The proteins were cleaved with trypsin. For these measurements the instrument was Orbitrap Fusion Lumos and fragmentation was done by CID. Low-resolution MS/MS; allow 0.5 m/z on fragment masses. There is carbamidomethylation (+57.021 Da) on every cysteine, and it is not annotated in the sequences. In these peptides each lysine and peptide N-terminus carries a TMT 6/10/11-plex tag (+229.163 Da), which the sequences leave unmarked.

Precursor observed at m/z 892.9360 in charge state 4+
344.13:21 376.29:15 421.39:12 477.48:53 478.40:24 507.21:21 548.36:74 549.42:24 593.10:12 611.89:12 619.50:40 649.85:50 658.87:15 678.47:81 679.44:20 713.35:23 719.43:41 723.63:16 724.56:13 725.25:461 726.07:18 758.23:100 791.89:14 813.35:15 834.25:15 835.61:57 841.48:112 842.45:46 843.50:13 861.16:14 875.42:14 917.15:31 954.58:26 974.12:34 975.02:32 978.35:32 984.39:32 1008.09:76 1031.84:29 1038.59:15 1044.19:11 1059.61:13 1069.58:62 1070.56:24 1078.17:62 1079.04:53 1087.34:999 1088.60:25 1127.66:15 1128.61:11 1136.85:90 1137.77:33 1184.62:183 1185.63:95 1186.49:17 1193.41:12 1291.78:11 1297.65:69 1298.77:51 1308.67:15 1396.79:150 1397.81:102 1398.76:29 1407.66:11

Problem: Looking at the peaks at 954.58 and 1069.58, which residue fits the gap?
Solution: Subtraction gives 115.00, which matches the residue mass of aspartate (D) (115.03).

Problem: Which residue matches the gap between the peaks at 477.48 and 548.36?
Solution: The distance between the peaks is 70.88, which fits the residue mass of alanine (A), 71.04.

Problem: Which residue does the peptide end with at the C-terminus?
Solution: That is lysine (K).

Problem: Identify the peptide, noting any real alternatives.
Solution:
- TAFEYLDDIVPENYSHENSQGSSHAATK - almost certain

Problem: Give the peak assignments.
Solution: y_2 at 477.48 | y_3 at 548.36 | y_4 at 619.50 | b_4 at 678.47 | b_4 isotope at 679.44 | y_18+++ at 725.25 | y_19+++ at 758.23 | y_14++ at 835.61 | b_5 at 841.48 | b_5 isotope at 842.45 | y_15++ at 917.15 | b_6 at 954.58 | y_16++ at 974.12 | b_7 at 1069.58 | b_7 isotope at 1070.56 | y_18-H2O++ at 1078.17 | y_18++ at 1087.34 | y_19++ at 1136.85 | b_9 at 1297.65 | b_10 at 1396.79 | b_10 isotope at 1397.81

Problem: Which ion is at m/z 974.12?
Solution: At m/z 974.12: y_16++, corresponding to the last 16 residues (NYSHENSQGSSHAATK), charge 2+.

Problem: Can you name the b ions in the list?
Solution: b4, b5, b6, b7, b9 and b10.

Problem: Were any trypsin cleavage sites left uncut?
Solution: No.